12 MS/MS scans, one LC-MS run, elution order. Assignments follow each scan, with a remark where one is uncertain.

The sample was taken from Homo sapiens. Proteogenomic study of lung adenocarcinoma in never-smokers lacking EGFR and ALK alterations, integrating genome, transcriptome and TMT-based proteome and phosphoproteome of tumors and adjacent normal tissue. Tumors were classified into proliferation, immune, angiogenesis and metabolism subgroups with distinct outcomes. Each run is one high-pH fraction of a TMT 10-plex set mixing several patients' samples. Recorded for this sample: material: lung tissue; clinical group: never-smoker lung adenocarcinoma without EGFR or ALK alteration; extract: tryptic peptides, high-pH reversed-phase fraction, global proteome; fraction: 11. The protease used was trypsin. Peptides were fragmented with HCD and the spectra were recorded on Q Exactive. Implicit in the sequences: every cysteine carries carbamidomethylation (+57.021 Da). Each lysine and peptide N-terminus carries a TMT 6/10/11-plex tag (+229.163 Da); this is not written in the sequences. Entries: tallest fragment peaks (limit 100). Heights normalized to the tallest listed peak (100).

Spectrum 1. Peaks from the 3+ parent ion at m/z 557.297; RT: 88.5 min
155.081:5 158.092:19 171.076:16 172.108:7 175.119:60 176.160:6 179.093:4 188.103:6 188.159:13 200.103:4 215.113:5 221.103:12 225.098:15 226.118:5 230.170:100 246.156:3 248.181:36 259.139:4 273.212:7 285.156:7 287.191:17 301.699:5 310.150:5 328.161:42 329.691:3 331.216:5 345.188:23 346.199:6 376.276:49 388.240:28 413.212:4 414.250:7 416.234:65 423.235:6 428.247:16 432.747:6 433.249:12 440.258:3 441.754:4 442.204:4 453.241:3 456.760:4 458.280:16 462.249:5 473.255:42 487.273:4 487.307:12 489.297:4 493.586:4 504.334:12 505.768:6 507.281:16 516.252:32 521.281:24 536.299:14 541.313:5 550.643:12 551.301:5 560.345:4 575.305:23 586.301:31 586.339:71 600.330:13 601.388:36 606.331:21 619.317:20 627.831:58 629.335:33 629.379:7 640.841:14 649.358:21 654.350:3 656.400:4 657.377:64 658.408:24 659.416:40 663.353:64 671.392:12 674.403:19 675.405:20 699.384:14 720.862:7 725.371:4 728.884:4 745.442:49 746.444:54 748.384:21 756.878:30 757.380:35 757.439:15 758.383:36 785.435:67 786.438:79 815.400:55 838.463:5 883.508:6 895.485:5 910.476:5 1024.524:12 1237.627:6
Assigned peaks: 158.092 y1-NH3; 175.119 y1; 215.113 y2-NH3; 230.170 whole tag; 285.156 internal-IGN; 287.191 b1; 328.161 y3-NH3; 345.188 y3; 388.240 a2; 416.234 b2; 428.247 b6 2+; 440.258 internal-P[Oxidation]GLR; 442.204 y4-NH3; 456.760 b7 2+; 516.252 y5; 521.281 b8 2+; 551.301 precursor-H2O 3+; 586.301 b4; 606.331 b10 2+; 619.317 y12-NH3 2+; 627.831 y12 2+; 629.335 y6; 654.350 b11-H2O 2+; 663.353 b11 2+; 671.392 a5; 699.384 b5; 748.384 b13 2+; 758.383 y7; 815.400 y8; 838.463 b6-NH3; 895.485 b7-NH3; 1024.524 b8-NH3; 1237.627 y12-NH3
Candidates, best first:
  GEP[Oxidation]GLRGEIGNP[Oxidation]GR (moderate)

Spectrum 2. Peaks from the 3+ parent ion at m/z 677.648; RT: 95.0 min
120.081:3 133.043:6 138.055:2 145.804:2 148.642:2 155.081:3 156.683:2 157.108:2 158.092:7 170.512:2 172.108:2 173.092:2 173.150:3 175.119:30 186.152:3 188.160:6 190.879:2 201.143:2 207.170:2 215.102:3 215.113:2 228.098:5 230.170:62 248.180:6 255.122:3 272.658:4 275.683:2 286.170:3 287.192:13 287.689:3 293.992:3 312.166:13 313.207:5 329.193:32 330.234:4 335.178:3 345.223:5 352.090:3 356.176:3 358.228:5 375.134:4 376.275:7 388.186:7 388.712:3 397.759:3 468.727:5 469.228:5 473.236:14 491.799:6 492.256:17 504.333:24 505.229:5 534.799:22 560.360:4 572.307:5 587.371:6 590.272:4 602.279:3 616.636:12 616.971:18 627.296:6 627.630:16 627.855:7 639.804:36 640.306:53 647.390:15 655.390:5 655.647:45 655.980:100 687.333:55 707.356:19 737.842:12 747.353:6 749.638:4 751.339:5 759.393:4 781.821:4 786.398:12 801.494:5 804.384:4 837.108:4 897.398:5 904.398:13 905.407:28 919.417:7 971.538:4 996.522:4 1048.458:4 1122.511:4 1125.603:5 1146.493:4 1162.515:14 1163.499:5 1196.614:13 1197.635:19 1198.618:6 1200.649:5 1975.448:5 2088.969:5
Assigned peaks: 133.043 imm. C(cam); 157.108 y1-H2O; 158.092 y1-NH3; 175.119 y1; 215.113 y2-NH3; 230.170 whole tag; 312.166 y3-NH3; 329.193 y3; 388.712 y6 2+; 468.727 y7 2+; 469.228 y7 2+ isotope; 473.236 b2-CH4SO; 492.256 y4; 572.307 b3-CH4SO; 590.272 y9 2+; 639.804 y10 2+; 640.306 y10 2+ isotope; 655.647 precursor-CH4SO 3+; 655.980 precursor-CH4SO 3+ isotope; 687.333 b4-CH4SO; 737.842 y12-H2O 2+; 751.339 b4; 759.393 y6-NH3; 786.398 b5-CH4SO; 919.417 y7-NH3; 1048.458 y8-NH3; 1162.515 y9-NH3
Candidates, best first:
  M[Oxidation]CVDVNECQRYPGR selected as M+2 (very high)

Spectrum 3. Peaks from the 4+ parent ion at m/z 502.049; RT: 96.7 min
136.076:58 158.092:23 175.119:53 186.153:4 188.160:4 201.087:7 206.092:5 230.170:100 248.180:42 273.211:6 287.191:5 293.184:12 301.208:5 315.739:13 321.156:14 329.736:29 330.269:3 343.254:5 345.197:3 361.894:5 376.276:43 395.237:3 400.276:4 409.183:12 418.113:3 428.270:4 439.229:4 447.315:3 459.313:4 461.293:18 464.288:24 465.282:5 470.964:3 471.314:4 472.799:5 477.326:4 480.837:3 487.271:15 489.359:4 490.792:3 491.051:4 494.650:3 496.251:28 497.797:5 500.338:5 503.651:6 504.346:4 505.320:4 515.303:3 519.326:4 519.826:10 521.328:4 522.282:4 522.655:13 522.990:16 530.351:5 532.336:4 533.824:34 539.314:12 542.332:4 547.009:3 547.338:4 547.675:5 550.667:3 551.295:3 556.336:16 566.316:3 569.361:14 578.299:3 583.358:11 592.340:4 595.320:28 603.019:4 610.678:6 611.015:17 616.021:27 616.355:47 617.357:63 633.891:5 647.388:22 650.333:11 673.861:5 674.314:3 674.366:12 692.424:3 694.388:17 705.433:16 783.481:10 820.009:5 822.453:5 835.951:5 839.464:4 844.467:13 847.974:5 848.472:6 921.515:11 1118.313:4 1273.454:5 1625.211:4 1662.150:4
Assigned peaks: 136.076 imm. Y; 158.092 y1-NH3; 175.119 y1; 230.170 whole tag; 273.211 a1; 301.208 b1; 321.156 y2-NH3; 329.736 b2 2+; 361.894 b6 3+; 439.229 y3; 464.288 b5 2+; 496.251 y4; 503.651 b10 3+; 522.655 b11 3+; 522.990 b11 3+ isotope; 533.824 b6-NH3 2+; 539.314 y9 2+; 542.332 b6 2+; 556.336 b12 3+; 578.299 y5-NH3; 583.358 b7-NH3 2+; 595.320 y5; 647.388 b8-NH3 2+; 673.861 y12 2+; 674.366 y12 2+ isotope; 694.388 y6; 705.433 b9 2+; 783.481 b11 2+; 822.453 y7; 921.515 y8
Candidates, best first:
  AKPGDRVQVVGTYR selected as M+1 (very high)

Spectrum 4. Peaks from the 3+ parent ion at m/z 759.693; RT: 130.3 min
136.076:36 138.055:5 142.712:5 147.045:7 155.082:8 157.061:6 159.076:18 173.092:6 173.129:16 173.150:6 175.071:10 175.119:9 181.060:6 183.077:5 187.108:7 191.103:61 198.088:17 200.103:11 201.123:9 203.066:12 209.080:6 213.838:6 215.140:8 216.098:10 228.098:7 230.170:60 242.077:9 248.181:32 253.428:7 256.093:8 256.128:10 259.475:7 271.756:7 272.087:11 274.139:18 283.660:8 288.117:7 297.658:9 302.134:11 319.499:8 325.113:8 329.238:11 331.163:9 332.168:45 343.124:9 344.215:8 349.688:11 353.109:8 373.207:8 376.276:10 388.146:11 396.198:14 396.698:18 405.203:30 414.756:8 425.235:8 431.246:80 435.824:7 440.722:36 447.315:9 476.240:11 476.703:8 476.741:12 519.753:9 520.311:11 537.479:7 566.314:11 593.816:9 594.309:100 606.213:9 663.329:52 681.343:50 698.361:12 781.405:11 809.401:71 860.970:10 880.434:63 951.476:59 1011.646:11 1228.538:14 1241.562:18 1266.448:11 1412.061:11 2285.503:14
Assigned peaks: 136.076 imm. Y; 157.061 internal-SS-H2O; 159.076 internal-AS; 173.092 y2-H2O; 173.129 internal-SL-CO; 175.071 internal-SS; 187.108 internal-VS; 191.103 y2; 198.088 internal-SQ-H2O; 200.103 internal-QA; 201.123 internal-SL; 203.066 internal-SN[Deamidated]; 215.140 internal-LT; 216.098 internal-SQ; 230.170 whole tag; 302.134 internal-SDV; 344.215 b2; 373.207 y4-H2O; 388.146 internal-QGSD; 431.246 b3; 566.314 a4; 594.309 b4; 663.329 b5-H2O; 681.343 b5; 781.405 a6; 809.401 b6; 880.434 b7; 951.476 b8
Candidates, best first:
  GGSYSQAASSN[Deamidated]SAQGSDVSLTA selected as M+2 (moderate)
  GGSYSQAASSNSAQ[Deamidated]GSDVSLTA selected as M+2 (very low)
  GGSYSQAASSNSAQGSDVSLTA selected as M+3 (very low)

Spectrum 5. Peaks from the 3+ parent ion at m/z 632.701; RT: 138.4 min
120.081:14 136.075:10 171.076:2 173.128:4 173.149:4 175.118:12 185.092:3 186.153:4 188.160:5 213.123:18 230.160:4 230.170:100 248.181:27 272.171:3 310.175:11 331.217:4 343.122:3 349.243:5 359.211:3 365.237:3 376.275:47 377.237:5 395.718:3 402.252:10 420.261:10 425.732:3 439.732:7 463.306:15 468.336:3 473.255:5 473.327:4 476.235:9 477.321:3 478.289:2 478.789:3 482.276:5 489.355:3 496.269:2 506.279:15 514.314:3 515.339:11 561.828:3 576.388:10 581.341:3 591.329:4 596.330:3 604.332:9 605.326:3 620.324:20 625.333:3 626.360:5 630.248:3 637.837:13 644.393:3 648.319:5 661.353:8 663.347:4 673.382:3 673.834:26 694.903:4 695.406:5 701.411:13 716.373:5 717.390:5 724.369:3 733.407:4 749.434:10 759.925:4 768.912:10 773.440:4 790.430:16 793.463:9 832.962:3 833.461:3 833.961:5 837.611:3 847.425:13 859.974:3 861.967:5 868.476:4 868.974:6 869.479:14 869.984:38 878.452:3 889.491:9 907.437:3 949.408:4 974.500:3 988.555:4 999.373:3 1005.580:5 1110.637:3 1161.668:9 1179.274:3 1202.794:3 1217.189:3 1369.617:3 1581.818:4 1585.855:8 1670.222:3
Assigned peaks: 120.081 imm. F; 230.170 whole tag; 331.217 y3 2+; 349.243 a1; 376.275 y1; 377.237 b1; 478.289 a2; 506.279 b2; 581.341 y9 2+; 620.324 b3; 626.360 precursor-NH3 3+; 644.393 y3-NH3; 694.903 y11 2+; 695.406 y11 2+ isotope; 701.411 y4-NH3; 716.373 b4-NH3; 733.407 b4; 790.430 b5; 889.491 b6; 988.555 y7-NH3; 1005.580 y7; 1161.668 y9
Candidates, best first:
  FENLGVSSLGERK selected as M+2 (very high)

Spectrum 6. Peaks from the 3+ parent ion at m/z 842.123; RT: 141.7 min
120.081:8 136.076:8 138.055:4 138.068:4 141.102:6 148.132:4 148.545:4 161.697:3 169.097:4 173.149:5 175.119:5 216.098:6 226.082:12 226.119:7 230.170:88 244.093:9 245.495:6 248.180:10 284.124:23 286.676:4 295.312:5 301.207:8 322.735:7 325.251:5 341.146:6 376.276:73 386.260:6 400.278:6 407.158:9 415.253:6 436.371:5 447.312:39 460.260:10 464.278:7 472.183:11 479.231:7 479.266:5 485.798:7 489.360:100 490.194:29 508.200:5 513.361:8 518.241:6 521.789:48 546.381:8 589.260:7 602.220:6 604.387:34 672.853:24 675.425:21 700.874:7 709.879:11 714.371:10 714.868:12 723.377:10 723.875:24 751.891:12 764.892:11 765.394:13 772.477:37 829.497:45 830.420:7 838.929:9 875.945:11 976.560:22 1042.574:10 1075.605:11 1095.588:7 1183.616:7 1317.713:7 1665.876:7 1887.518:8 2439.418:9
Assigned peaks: 120.081 imm. F; 141.102 internal-PA-CO; 169.097 internal-PA; 216.098 internal-NT; 226.119 internal-GPA; 230.170 whole tag; 284.124 internal-PAD; 301.207 b1; 341.146 internal-GPAD; 376.276 y1; 400.278 b2; 415.253 y6 2+; 464.278 b6 2+; 489.360 y2; 513.361 b3; 521.789 b7 2+; 604.387 y3; 672.853 b10 2+; 675.425 y4; 714.371 b11-H2O 2+; 714.868 b11-NH3 2+; 723.377 b11 2+; 723.875 b11 2+ isotope; 764.892 b12-H2O 2+; 765.394 b12-H2O 2+ isotope; 772.477 y5; 829.497 y6; 838.929 b13-NH3 2+; 875.945 b14 2+; 976.560 y7; 1042.574 b7
Candidates, best first:
  AVLREEDTSNTTFGPADLK selected as M+2 (very high)

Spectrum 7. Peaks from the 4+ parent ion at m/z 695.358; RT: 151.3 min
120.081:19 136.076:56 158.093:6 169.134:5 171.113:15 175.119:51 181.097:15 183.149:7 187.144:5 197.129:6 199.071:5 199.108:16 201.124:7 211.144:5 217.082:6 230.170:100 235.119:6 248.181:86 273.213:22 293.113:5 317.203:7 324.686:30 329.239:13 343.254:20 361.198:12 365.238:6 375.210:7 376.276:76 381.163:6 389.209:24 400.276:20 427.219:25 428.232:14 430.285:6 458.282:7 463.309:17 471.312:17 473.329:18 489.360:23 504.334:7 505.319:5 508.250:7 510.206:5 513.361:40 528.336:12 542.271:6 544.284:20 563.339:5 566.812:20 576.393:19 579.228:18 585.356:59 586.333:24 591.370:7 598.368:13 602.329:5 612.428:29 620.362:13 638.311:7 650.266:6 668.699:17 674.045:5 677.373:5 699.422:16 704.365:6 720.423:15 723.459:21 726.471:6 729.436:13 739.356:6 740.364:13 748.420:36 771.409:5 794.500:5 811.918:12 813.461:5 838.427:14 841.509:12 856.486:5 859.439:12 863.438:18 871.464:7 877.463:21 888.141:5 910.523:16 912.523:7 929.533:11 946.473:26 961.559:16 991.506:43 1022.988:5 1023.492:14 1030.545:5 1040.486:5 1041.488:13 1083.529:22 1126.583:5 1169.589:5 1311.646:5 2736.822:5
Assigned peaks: 120.081 imm. F; 136.076 imm. Y; 158.093 y1-NH3; 175.119 y1; 230.170 whole tag; 343.254 b1; 427.219 internal-PTID; 471.312 b2; 508.250 y4; 528.336 b3; 585.356 b4; 720.423 a5; 748.420 b5; 863.438 y7; 877.463 b6; 946.473 y8-CH4SO; 991.506 b7; 1083.529 y9-CH4SO; 1311.646 y11-CH4SO
Candidates, best first:
  IQGGYENVPTIDIHM[Oxidation]NQIGFER selected as M+2 (high)

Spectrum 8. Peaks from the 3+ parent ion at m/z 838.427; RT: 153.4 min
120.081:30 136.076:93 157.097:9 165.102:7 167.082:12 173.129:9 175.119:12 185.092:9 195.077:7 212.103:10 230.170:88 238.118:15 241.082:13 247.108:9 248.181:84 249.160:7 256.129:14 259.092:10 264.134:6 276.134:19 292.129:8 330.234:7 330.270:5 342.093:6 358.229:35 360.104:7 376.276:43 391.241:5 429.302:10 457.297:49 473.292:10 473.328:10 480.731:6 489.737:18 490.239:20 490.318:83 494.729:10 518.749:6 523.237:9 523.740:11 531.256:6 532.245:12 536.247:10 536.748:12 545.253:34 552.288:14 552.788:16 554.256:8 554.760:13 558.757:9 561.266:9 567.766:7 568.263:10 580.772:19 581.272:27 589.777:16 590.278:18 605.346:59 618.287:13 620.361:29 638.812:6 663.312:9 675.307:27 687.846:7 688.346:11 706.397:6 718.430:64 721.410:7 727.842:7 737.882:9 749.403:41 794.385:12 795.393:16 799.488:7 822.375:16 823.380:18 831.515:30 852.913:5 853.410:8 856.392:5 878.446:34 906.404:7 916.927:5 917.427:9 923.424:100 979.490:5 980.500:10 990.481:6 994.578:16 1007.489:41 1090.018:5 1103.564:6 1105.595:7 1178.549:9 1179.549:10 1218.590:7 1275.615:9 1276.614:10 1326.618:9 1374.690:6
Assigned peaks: 120.081 imm. F; 136.076 imm. Y; 230.170 whole tag; 376.276 y1; 473.292 y2-NH3; 490.318 y2; 561.266 b3; 605.346 y3; 618.287 b4; 675.307 b5; 718.430 y4; 794.385 a6; 795.393 a6 isotope; 822.375 b6; 823.380 b6 isotope; 831.515 y5; 994.578 y6; 1178.549 b10-CH4SO; 1179.549 b10-CH4SO isotope
Candidates, best first:
  GCNGGFM[Oxidation]TTAFQYIIDNK selected as M+2 (high)

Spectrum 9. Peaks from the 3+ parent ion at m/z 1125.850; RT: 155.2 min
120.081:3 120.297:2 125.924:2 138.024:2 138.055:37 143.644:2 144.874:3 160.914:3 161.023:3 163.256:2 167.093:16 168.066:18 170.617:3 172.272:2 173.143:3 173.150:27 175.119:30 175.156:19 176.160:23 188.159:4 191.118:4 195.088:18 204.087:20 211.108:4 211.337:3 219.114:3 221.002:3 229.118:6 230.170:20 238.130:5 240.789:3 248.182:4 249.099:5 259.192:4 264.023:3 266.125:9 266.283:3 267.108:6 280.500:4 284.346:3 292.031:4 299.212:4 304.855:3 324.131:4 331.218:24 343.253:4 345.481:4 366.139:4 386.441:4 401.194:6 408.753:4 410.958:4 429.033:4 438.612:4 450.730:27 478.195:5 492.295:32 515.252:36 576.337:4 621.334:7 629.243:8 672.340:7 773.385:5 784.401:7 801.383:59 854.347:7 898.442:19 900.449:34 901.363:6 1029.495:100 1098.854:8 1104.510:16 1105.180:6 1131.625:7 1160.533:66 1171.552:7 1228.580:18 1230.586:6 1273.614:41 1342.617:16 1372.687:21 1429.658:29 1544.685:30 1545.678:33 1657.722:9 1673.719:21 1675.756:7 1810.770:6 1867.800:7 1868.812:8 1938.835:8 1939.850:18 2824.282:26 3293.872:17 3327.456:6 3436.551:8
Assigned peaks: 120.081 imm. F; 175.119 y1; 230.170 whole tag; 492.295 y4; 621.334 y5; 672.340 b4-CH4SO; 784.401 y6; 801.383 b5-CH4SO; 898.442 y7; 900.449 b6-CH4SO; 1029.495 b7-CH4SO; 1160.533 b8-CH4SO; 1171.552 y9; 1228.580 y10; 1273.614 b9-CH4SO; 1342.617 y11; 1372.687 b10-CH4SO; 1429.658 y12; 1544.685 y13; 1545.678 y13 isotope; 1673.719 y14; 1810.770 y15; 1867.800 y16; 1868.812 y16 isotope; 1938.835 y17; 1939.850 y17 isotope
Candidates, best first:
  M[Oxidation]TEEEVEMLVAGHEDSNGCINYEAFVR selected as M+1 (low)
  MTEEEVEM[Oxidation]LVAGHEDSNGCINYEAFVR selected as M+1 (low)

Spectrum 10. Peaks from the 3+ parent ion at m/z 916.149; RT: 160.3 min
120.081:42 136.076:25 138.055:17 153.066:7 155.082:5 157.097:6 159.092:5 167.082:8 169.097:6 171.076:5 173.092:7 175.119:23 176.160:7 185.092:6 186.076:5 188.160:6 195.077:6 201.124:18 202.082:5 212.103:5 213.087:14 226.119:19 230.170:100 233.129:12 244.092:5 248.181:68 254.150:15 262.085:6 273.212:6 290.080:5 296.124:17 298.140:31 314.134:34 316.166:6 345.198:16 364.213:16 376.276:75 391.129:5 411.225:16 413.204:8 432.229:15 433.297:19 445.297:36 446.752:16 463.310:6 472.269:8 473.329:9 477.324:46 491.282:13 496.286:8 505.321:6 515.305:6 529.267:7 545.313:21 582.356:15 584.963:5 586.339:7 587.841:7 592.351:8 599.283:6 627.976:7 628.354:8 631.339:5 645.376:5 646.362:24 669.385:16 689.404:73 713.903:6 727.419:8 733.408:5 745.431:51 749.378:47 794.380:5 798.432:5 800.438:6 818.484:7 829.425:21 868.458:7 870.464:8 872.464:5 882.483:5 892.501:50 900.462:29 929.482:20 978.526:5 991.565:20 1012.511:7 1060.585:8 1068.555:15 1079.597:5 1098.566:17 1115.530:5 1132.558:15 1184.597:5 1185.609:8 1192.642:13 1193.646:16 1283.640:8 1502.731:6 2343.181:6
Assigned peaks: 120.081 imm. F; 136.076 imm. Y; 230.170 whole tag; 296.124 internal-PDT-H2O; 314.134 internal-PDT; 345.198 b1; 376.276 y1; 432.229 b2; 477.324 y2; 545.313 b3; 592.351 y3; 628.354 b4-H2O; 646.362 b4; 689.404 y4; 727.419 b5-H2O; 745.431 b5; 800.438 y5-H2O; 892.501 b6; 929.482 y6-NH3; 991.565 b7; 1060.585 b8-H2O; 1192.642 b9; 1193.646 b9 isotope
Candidates, best first:
  DSITVFVSNLPYSM[Oxidation]QEPDTK selected as M+1 (high)
  DSITVFVSNLP[Oxidation]YSMQEPDTK selected as M+1 (very low)

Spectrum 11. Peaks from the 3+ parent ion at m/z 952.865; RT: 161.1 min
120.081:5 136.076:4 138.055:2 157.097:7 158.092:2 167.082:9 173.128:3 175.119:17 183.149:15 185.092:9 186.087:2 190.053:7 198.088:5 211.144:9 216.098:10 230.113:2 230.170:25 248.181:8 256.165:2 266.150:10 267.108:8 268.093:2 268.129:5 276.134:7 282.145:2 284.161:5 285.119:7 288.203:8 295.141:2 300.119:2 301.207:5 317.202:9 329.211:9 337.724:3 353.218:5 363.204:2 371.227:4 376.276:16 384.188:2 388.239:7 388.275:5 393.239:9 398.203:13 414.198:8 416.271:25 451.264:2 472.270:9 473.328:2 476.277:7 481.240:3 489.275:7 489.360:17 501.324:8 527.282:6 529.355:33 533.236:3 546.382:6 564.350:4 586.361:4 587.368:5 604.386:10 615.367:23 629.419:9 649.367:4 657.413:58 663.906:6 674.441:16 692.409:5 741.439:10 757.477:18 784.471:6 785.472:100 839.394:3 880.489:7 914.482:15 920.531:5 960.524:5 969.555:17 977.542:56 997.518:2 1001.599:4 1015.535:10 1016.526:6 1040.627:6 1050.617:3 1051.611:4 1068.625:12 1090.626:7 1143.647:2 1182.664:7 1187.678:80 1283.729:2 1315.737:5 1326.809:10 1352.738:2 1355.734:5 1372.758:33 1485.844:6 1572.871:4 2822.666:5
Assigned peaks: 136.076 imm. Y; 157.097 internal-PS-CO; 158.092 y1-NH3; 167.082 internal-PS-H2O; 175.119 y1; 183.149 internal-PL-CO; 185.092 internal-PS; 186.087 internal-GQ; 198.088 internal-NT-H2O; 211.144 internal-PL; 216.098 internal-NT; 230.113 internal-TQ; 230.170 whole tag; 266.150 internal-PSV-H2O; 284.161 internal-PSV; 288.203 y2; 317.202 b1; 388.275 a2; 398.203 internal-PSVN; 414.198 internal-PSTQ; 416.271 b2; 451.264 y3; 489.275 y8 2+; 527.282 internal-PSTQL; 529.355 b3; 564.350 y4; 629.419 a4; 649.367 y11-H2O 2+; 657.413 b4; 692.409 y5; 757.477 a5; 785.472 b5; 880.489 y7; 960.524 y8-NH3; 969.555 b7; 977.542 y8; 1040.627 a8; 1050.617 b8-H2O; 1068.625 b8; 1090.626 y9; 1182.664 b9; 1187.678 y10; 1315.737 y11; 1352.738 b11-H2O; 1355.734 y12-NH3; 1372.758 y12; 1485.844 y13; 1572.871 y14
Candidates, best first:
  SVLQQPSVNTSIGQPLPSTQLYLR selected as M+1 (very high)

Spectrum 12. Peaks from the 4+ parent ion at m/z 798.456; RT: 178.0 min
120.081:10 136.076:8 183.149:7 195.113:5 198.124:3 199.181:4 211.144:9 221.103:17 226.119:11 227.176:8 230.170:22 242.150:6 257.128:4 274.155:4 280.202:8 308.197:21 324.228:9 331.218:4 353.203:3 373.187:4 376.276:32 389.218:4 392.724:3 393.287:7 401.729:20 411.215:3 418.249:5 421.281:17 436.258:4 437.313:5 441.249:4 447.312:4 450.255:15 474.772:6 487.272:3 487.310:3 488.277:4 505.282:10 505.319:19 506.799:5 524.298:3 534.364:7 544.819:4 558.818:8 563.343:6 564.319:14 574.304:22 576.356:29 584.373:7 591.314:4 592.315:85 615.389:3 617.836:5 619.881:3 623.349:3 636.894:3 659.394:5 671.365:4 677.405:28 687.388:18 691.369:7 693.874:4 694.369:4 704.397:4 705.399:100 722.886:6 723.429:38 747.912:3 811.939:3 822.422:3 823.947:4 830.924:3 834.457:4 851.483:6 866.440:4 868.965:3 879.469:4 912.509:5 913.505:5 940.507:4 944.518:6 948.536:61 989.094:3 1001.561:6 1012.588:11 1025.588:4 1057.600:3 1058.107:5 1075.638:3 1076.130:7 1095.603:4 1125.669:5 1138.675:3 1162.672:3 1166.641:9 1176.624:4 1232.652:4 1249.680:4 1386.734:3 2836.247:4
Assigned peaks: 120.081 imm. F; 183.149 internal-IP-CO; 195.113 internal-PP; 198.124 internal-PQ-CO; 199.181 internal-II-CO; 211.144 internal-IP; 226.119 internal-PQ; 227.176 internal-II; 230.170 whole tag; 242.150 internal-LQ; 308.197 internal-IPP; 324.228 internal-PII; 331.218 b1; 373.187 internal-FPQ; 376.276 y1; 389.218 internal-LQF; 418.249 b2; 421.281 internal-IPPI; 437.313 internal-PIIL; 474.772 y6 2+; 487.272 b3-H2O; 487.310 y2-H2O; 505.282 b3; 505.319 y2; 534.364 internal-PPIIL; 564.319 a4; 574.304 b4-H2O; 576.356 y3; 592.315 b4; 677.405 a5; 687.388 b5-H2O; 705.399 b5; 723.429 y4; 834.457 y5-NH3; 851.483 y5; 948.536 y6; 1012.588 b8; 1095.603 y7; 1125.669 b9; 1166.641 y8; 1249.680 y9-CH4SO; 1386.734 y10-CH4SO
Candidates, best first:
  TSSSIPPIILLQFLHM[Oxidation]AFPQFAEK selected as M+1 (high)